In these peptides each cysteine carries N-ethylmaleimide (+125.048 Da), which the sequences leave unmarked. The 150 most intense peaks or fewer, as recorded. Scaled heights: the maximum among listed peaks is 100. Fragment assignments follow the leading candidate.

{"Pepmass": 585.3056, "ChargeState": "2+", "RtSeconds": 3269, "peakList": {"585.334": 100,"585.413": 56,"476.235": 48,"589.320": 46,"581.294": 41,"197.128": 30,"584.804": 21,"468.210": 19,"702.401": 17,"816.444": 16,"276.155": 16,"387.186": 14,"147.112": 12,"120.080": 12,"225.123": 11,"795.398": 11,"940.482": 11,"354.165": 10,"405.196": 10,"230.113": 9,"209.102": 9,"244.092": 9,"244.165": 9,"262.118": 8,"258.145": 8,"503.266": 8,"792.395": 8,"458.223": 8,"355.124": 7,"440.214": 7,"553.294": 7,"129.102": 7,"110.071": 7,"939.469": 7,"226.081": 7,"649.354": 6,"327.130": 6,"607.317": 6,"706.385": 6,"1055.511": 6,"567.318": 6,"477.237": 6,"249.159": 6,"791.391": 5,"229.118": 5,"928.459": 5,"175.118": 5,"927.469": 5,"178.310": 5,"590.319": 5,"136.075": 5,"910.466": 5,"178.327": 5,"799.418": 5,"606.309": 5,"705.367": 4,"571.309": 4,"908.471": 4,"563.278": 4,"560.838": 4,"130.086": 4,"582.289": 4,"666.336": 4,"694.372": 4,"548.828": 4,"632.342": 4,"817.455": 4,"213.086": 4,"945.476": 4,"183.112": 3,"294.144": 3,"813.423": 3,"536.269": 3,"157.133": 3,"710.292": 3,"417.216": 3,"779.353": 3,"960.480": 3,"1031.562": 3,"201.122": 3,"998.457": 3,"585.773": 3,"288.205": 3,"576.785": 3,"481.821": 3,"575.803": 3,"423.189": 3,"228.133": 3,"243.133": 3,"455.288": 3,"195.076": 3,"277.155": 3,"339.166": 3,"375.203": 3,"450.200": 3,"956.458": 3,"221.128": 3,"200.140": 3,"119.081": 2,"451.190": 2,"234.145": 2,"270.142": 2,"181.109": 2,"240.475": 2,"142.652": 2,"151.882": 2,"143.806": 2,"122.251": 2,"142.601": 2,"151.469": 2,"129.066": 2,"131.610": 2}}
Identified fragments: 147.11 -> y1; 276.16 -> y2; 405.20 -> y3; 476.24 -> y4; 589.32 -> y5; 702.40 -> y6; 816.44 -> y7; 945.48 -> y8; 225.12 -> b2; 354.17 -> b3; 468.21 -> b4; 581.29 -> b5; 694.37 -> b6; 129.10 -> y1-18; 130.09 -> y1-17; 258.15 -> y2-18; 387.19 -> y3-18; 458.22 -> y4-18; 571.31 -> y5-18; 799.42 -> y7-17; 927.47 -> y8-18; 928.46 -> y8-17; 450.20 -> b4-18; 563.28 -> b5-18; 197.13 -> a2; 440.21 -> a4; 553.29 -> a5; 576.79 -> prec-17(2+); 200.14 -> internal NL-28; 226.08 -> internal EN-18; 228.13 -> internal NL; 243.13 -> internal LE; 244.09 -> internal EN; 277.16 -> y2 M+1; 477.24 -> y4 M+1; 590.32 -> y5 M+1
Putative peptide: (pyro)-ELENLLAEEK
P(correct): 75%

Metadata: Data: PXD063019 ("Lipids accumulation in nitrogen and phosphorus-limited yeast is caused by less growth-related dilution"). The study's record names Yarrowia lipolytica and Rhodotorula toruloides. Conditions of this sample: strain: IFO0880; material: cells; method: label-free data-dependent acquisition, Orbitrap Fusion Lumos. Proteolysis was carried out with trypsin. Fragment ions were generated by HCD.